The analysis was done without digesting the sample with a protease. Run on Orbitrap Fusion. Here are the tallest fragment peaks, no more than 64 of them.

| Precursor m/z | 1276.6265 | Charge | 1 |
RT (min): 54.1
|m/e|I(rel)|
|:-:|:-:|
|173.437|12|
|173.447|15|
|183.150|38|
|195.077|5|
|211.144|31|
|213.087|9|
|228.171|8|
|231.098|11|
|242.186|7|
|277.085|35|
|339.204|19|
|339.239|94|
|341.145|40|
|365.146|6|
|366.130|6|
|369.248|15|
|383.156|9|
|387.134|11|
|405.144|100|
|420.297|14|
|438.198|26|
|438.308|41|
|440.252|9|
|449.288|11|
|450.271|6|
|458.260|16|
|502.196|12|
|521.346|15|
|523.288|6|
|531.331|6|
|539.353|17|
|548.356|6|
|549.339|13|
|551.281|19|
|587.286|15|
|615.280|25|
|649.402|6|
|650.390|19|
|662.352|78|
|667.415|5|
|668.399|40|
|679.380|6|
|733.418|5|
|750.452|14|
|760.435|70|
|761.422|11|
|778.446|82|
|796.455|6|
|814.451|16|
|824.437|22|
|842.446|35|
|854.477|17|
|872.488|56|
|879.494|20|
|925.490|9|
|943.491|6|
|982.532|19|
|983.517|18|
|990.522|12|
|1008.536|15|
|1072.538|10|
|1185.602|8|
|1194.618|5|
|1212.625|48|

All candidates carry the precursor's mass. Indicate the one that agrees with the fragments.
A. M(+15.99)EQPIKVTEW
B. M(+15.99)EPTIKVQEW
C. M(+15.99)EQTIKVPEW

A fits best.

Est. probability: 0.99
Annotation: {"662.352": "y5", "872.488": "y7", "277.085": "b2", "405.144": "b3", "502.196": "b4", "615.280": "b5", "842.446": "b7", "943.491": "b8", "1072.538": "b9", "854.477": "y7-H2O", "982.532": "y8-H2O", "983.517": "y8-NH3", "213.087": "b2-CH4SO", "341.145": "b3-CH4SO", "438.198": "b4-CH4SO", "551.281": "b5-CH4SO", "679.380": "b6-CH4SO", "778.446": "b7-CH4SO", "824.437": "b7-H2O", "879.494": "b8-CH4SO", "925.490": "b8-H2O", "1008.536": "b9-CH4SO", "587.286": "a5", "814.451": "a7", "1212.625": "precursor-CH4SO", "339.204": "internal QPI", "339.239": "internal PIK", "438.308": "internal PIKV", "458.260": "internal KVTE", "539.353": "internal PIKVT", "668.399": "internal PIKVTE"}